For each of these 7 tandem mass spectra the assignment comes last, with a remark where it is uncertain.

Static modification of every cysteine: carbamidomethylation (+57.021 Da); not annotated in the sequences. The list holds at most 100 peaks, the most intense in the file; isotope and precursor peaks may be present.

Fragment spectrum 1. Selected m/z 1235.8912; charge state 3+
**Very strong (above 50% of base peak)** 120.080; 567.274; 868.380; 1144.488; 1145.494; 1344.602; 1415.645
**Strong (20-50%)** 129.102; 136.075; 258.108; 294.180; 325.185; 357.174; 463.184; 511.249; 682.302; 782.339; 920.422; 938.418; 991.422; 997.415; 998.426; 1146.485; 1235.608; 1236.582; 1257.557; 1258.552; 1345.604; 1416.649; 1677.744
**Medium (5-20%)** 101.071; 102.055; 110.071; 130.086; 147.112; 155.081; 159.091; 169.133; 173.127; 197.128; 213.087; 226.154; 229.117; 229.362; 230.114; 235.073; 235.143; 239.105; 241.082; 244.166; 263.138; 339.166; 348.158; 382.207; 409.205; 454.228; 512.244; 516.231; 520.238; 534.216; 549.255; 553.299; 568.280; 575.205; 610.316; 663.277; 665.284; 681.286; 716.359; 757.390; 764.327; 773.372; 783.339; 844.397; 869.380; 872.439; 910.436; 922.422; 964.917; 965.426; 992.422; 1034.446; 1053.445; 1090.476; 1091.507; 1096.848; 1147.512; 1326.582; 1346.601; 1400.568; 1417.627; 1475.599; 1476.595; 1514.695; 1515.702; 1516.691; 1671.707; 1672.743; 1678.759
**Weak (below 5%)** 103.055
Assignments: imm Q at 101.071, imm E at 102.055, imm F at 120.080, y1-H2O at 129.102, y1-NH3 at 130.086, imm Y at 136.075, y1 at 147.112, internal GP at 155.081, imm W at 159.091, internal PV-CO at 169.133, internal PV at 197.128, internal LD at 229.117, internal QE-CO at 230.114, b2 at 235.073, internal VY-CO at 235.143, internal QE at 258.108, internal VY at 263.138, y2 at 294.180, internal PVQ at 325.185, internal VQE-H2O at 339.166, b3 at 348.158, internal VQE at 357.174, internal GPVQ at 382.207, y3 at 409.205, internal PVQE at 454.228, b4 at 463.184, internal QEVY at 520.238, b5 at 534.216, y5-H2O at 549.255, y5 at 567.274, y5 13C at 568.280, b6-H2O at 663.277, y6-NH3 at 665.284, b6 at 681.286, y6 at 682.302, internal PVQEVY at 716.359, b7-H2O at 764.327, b7 at 782.339, b7 13C at 783.339, y7 at 868.380, y7 13C at 869.380, b9-H2O at 920.422, b9 at 938.418, y8 at 997.415, y8 13C at 998.426, b10 at 1053.445, y9 at 1144.488, y9 13C at 1145.494, y10 at 1257.557, y10 13C at 1258.552, y11-H2O at 1326.582, y11 at 1344.602, y11 13C at 1345.604, y11 13C2 at 1346.601, b13-H2O at 1400.568, y12 at 1415.645, y12 13C at 1416.649, b14 at 1475.599, b14 13C at 1476.595, y13 at 1514.695, y13 13C at 1515.702, b16 at 1671.707, y14 at 1677.744, y14 13C at 1678.759
Peptide call: M[Oxidation]SLDAFTGVDMSFGPVQEVYVASLFEWDGTDFK as its M+1 isotope
Confidence: likely, 75%
Other contenders: M[Oxidation]SLDAFTGVDMSFGPVQ[Deamidated]EVYVASLFEWDGTDFK, unlikely, 10%
Either deamidation, or the instrument picked a heavier isotope.
Species: Vibrio cholerae

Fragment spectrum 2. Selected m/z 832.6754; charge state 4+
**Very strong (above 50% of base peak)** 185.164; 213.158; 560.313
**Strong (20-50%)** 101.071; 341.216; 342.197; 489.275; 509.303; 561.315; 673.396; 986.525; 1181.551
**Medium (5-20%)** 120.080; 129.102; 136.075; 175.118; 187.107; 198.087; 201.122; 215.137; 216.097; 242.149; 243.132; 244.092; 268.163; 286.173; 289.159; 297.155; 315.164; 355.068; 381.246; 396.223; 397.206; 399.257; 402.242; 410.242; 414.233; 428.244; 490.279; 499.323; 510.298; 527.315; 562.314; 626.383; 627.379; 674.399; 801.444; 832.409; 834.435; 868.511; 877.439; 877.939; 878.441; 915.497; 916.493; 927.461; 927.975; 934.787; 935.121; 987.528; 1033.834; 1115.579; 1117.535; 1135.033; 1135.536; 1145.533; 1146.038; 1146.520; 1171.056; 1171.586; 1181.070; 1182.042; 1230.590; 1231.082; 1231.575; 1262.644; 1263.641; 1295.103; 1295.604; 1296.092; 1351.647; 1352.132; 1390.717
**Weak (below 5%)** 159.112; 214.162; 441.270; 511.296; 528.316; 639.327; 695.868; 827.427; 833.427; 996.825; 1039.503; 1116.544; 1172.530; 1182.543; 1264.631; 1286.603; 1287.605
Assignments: imm Q at 101.071, imm F at 120.080, internal SV-CO at 159.112, y1 at 175.118, a2 at 185.164, internal SV at 187.107, internal QS-H2O at 198.087, internal VT at 201.122, b2 at 213.158, b2 13C at 214.162, internal IE-CO at 215.137, internal QS at 216.097, internal LQ at 242.149, internal IE at 243.132, internal AGD at 244.092, internal SVV-H2O at 268.163, internal SVV at 286.173, y2 at 289.159, internal QSV-H2O at 297.155, internal QSV at 315.164, b3 at 341.216, internal VIE at 342.197, internal SVVI at 399.257, y3 at 402.242, b4-H2O at 410.242, internal QSVV at 414.233, b4 at 428.244, internal VVIE at 441.270, y4 at 489.275, y4 13C at 490.279, a5 at 499.323, b5-H2O at 509.303, b5-NH3 at 510.298, b5-NH3 13C at 511.296, b5 at 527.315, b5 13C at 528.316, y5 at 560.313, y5 13C at 561.315, y5 13C2 at 562.314, b6 at 626.383, y6 at 673.396, y6 13C at 674.399, y12^2+ at 695.868, y7 at 801.444, b8 at 868.511, y15^2+ at 877.439, y15^2+ 13C at 877.939, y15^2+ 13C2 at 878.441, y8 at 915.497, y8 13C at 916.493, y9 at 986.525, y9 13C at 987.528, y10 at 1115.579, y20^2+ at 1145.533, y20^2+ 13C at 1146.038, b21^2+ at 1171.586, y21-NH3^2+ at 1172.530, y21^2+ at 1181.070, y22^2+ at 1230.590, y22^2+ 13C at 1231.082, y22^2+ 13C2 at 1231.575, y11 at 1262.644, y11 13C at 1263.641, y23-NH3^2+ at 1286.603, y23^2+ at 1295.103, y23^2+ 13C at 1295.604, y24^2+ at 1351.647, y12 at 1390.717
Peptide call: VLQSVVIEVAGDDQVTFDKFEANQLASLNR + a sodium ion in place of a proton (+21.982 Da) (site open)
Confidence: probable, 90%
Species: Vibrio cholerae

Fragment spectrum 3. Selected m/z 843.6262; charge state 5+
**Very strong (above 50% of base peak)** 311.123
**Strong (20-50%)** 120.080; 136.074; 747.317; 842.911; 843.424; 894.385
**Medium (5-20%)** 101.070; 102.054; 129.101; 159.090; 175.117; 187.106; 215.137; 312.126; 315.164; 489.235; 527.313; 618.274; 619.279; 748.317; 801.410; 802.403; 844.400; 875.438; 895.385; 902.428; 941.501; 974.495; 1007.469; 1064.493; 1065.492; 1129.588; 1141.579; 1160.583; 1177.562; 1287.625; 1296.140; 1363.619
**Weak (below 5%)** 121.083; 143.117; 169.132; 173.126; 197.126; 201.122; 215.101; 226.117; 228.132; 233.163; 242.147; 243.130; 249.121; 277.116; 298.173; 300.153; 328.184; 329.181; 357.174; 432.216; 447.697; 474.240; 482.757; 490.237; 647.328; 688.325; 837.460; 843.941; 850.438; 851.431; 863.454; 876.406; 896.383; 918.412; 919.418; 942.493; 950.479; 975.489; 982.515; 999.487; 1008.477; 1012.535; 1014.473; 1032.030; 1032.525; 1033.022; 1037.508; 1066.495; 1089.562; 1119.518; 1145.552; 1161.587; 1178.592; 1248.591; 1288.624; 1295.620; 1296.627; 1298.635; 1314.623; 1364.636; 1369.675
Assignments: imm Q at 101.070, imm E at 102.054, imm F at 120.080, imm F 13C at 121.083, imm Y at 136.074, internal LS-CO at 173.126, y1 at 175.117, internal SV at 187.106, internal LS at 201.122, internal EL-CO at 215.137, b3-H2O at 226.117, internal EL at 243.130, internal FE-CO at 249.121, internal FE at 277.116, internal IGE at 300.153, b4 at 315.164, internal LN[Deamidated]Q at 357.174, y3 at 432.216, y7^2+ at 447.697, y4 at 489.235, y4 13C at 490.237, b6 at 527.313, y5 at 618.274, y5 13C at 619.279, y6 at 747.317, y6 13C at 748.317, b16^2+ at 850.438, y7 at 894.385, y7 13C at 895.385, y7 13C2 at 896.383, b18-H2O^2+ at 941.501, y8 at 1007.469, y8 13C at 1008.477, b19^2+ at 1032.030, b19^2+ 13C at 1032.525, b19^2+ 13C2 at 1033.022, y9 at 1064.493, y9 13C at 1065.492, y9 13C2 at 1066.495, y10 at 1177.562, b24-NH3^2+ at 1287.625, b24^2+ at 1296.140, y23^2+ at 1314.623, y12 at 1363.619, b25^2+ at 1369.675
Peptide call: GSVAVLIKDEEGKEMILSYLN[Deamidated]QGDFIGELGLFEEGQER
Confidence: possible, 45%
Other contenders: GSVAVLIKDEEGKEMILSYLNQGDFIGELGLFEEGQER as its M+1 isotope, unlikely, 25%; GSVAVLIKDEEGKEMILSYLNQ[Deamidated]GDFIGELGLFEEGQER, unlikely, 10%
Species: Vibrio cholerae

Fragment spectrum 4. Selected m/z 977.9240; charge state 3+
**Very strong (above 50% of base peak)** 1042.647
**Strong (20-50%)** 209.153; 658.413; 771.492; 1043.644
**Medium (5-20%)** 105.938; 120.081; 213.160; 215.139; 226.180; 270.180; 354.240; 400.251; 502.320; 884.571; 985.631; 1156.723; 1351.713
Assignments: imm F at 120.081, internal LV at 213.160, b2 at 215.139, internal GLV at 270.180, y4 at 502.320, y6 at 658.413, y7 at 771.492, y8 at 884.571, y9 at 985.631, y10 at 1042.647, y10 13C at 1043.644, b14 at 1351.713
Peptide call: TITTGFGGILGYIGLVIVLGTIIGVILEK as its M+1 isotope
Confidence: probable, 90%
Theoretical neutral mass: 2929.7508 Da; Matched intensity: 75%; Backbone bonds with an ion: 8 of 28; Species: Vibrio cholerae

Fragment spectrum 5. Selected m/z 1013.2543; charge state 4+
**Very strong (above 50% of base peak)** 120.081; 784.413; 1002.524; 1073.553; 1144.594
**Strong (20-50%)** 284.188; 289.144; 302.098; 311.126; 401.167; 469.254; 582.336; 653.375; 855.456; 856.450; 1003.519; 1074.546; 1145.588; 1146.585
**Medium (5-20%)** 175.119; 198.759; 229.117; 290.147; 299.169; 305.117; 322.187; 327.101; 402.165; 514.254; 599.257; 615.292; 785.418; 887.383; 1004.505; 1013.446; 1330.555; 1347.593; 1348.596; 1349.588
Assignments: imm F at 120.081, y1 at 175.119, internal EV at 229.117, internal AAF at 290.147, internal IQG at 299.169, b3 at 302.098, y2 at 322.187, b4 at 401.167, y3 at 469.254, b5 at 514.254, y4 at 582.336, b6 at 615.292, y5 at 653.375, y6 at 784.413, y6 13C at 785.418, y7 at 855.456, y8 at 1002.524, y8 13C at 1003.519, y9 at 1073.553, y10 at 1144.594, y10 13C at 1145.588, y10 13C2 at 1146.585, b12-NH3 at 1330.555, b12 at 1347.593, b12 13C at 1348.596, b12 13C2 at 1349.588
Peptide call: DGEVLTNDEINFFIQGVANNTVSEGQIAAFAMAIFFR as its M+1 isotope
Confidence: likely, 80%

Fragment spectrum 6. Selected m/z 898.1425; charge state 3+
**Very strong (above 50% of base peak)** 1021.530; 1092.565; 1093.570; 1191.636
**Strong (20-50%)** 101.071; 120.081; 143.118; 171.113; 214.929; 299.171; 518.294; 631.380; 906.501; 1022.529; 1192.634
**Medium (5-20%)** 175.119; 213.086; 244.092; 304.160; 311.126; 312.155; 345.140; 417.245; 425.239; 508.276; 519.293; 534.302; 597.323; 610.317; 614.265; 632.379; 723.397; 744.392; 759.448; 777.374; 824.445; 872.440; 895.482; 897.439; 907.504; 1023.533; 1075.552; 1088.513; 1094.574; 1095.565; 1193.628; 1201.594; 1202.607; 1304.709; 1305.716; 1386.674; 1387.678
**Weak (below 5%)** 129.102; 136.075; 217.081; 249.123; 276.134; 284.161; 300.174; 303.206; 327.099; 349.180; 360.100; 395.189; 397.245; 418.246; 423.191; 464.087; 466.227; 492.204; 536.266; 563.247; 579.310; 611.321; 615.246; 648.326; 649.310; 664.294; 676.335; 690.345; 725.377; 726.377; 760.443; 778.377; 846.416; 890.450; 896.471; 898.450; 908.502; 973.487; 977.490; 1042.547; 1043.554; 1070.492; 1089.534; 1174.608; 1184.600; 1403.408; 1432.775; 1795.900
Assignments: imm Q at 101.071, imm F at 120.081, a2 at 143.118, b2 at 171.113, y1 at 175.119, internal PD at 213.086, internal TD at 217.081, internal DQ at 244.092, internal FT at 249.123, internal FQ at 276.134, b3 at 299.171, b3 13C at 300.174, y2 at 304.160, internal PDV at 312.155, internal TDQ at 345.140, y3 at 417.245, y3 13C at 418.246, internal PDVL at 425.239, internal FTDQ at 492.204, y4 at 518.294, y4 13C at 519.293, internal PDVLTA at 597.323, b6 at 610.317, b6 13C at 611.321, y5 at 631.380, y5 13C at 632.379, b7 at 723.397, y6 at 759.448, b8 at 824.445, b9 at 895.482, y7 at 906.501, y7 13C at 907.504, y7 13C2 at 908.502, y8 at 1021.530, y8 13C at 1022.529, y8 13C2 at 1023.533, b10 at 1042.547, b10 13C at 1043.554, y9-NH3 at 1075.552, y9 at 1092.565, y9 13C at 1093.570, y9 13C2 at 1094.574, y10-NH3 at 1174.608, y10 at 1191.636, y10 13C at 1192.634, y10 13C2 at 1193.628, y11 at 1304.709, y11 13C at 1305.716, b13 at 1386.674, b13 13C at 1387.678, y12 at 1432.775, y15 at 1795.900
Peptide call: GIQPDVLTAFTDQLVADFQLTIER as its M+2 isotope
Confidence: confident, 99%
Theoretical neutral mass: 2689.3963 Da; Matched intensity: 81%; Backbone bonds with an ion: 19 of 23; Species: Vibrio cholerae

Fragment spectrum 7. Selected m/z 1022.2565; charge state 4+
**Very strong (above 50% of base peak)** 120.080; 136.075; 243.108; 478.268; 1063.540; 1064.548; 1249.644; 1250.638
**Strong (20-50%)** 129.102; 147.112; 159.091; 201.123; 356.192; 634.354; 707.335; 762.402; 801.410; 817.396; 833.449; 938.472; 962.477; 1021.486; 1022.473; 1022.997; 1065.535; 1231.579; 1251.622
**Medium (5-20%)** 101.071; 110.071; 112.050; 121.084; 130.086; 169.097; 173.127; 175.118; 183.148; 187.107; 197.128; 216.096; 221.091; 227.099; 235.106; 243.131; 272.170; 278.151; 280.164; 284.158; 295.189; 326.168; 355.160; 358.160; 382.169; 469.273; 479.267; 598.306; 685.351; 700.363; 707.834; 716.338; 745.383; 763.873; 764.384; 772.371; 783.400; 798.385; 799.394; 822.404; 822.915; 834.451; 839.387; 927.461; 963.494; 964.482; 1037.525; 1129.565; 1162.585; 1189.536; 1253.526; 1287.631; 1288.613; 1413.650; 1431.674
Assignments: imm Q at 101.071, y1-H2O at 129.102, y1-NH3 at 130.086, imm Y at 136.075, y1 at 147.112, internal SV-H2O at 169.097, internal SI-CO at 173.127, internal SV at 187.107, internal SI at 201.123, internal QS at 216.096, internal YG at 221.091, internal AY at 235.106, b2 at 243.108, internal LE at 243.131, y2 at 278.151, y5-H2O^2+ at 280.164, b3 at 356.192, internal IED at 358.160, b4 at 469.273, y4 at 478.268, y4 13C at 479.267, b5 at 598.306, y6 at 634.354, b6 at 685.351, b13-H2O^2+ at 707.335, b13-H2O^2+ 13C at 707.834, b13^2+ at 716.338, y7-NH3 at 745.383, y7 at 762.402, b14-H2O^2+ at 763.873, b7-H2O at 798.385, b7-H2O 13C at 799.394, b15^2+ at 822.404, y8 at 833.449, y8 13C at 834.451, b8-NH3 at 927.461, y9 at 962.477, y10 at 1063.540, y10 13C at 1064.548, y12 at 1249.644, y12 13C at 1250.638, b11 at 1287.631, b13-H2O at 1413.650, b13 at 1431.674
Peptide call: NQILESMKDEVGSIVIEDAYGQSESISVTEAQGVSLMK as its M+1 isotope
Confidence: probable, 90%
Theoretical neutral mass: 4083.9868 Da; Matched intensity: 63%; Backbone bonds with an ion: 17 of 37; Species: Vibrio cholerae

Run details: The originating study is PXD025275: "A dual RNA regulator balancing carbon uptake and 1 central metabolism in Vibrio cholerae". Organism of origin: Vibrio cholerae O1 biovar El Tor str. N16961. Anti-FLAG co-immunoprecipitation from mid-log LB cultures; SP3 cleanup, reduction, alkylation, trypsin digestion; nanoLC on Acclaim PepMap C18 (50 cm) coupled to Q Exactive Plus; Proteome Discoverer SequestHT search. The sample: material: cell lysate immunoprecipitate; genotype: wild type with SPA-tagged vcdP over-expression plasmid; treatment: anti-FLAG pull-down; medium: LB; time: mid-log phase. The peptides come from proteins digested with trypsin. The measurements used Q Exactive Plus as the mass spectrometer and HCD for fragmentation.